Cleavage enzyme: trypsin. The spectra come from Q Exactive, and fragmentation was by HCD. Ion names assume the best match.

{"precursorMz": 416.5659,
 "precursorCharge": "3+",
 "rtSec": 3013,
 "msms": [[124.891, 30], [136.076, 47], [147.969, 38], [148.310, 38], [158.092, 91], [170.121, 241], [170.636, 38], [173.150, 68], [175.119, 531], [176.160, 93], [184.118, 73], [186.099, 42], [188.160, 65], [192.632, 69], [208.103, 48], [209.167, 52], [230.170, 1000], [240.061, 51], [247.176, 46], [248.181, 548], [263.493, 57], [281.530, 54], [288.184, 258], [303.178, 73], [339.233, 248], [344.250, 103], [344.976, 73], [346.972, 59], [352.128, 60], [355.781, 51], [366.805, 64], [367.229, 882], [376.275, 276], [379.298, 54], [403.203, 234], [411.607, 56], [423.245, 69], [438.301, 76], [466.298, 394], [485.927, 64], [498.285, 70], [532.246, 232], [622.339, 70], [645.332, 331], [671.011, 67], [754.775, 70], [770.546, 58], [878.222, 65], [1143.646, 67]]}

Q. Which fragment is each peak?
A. 175.119 y1 +R, 403.203 y3 +NN, 532.246 y4 +E, 645.332 y5 +L, 367.229 b1 +[TMT6plex]-H, 184.118 b1++, 466.298 b2 +V, 423.245 b5++ +HLE, 158.092 y1-NH3, 339.233 a1, 438.301 a2, 230.170 tag ion

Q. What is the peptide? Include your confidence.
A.
#1 [TMT6plex]-HVHLENNR [confident]

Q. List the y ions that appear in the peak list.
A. y1, y3, y4 and y5.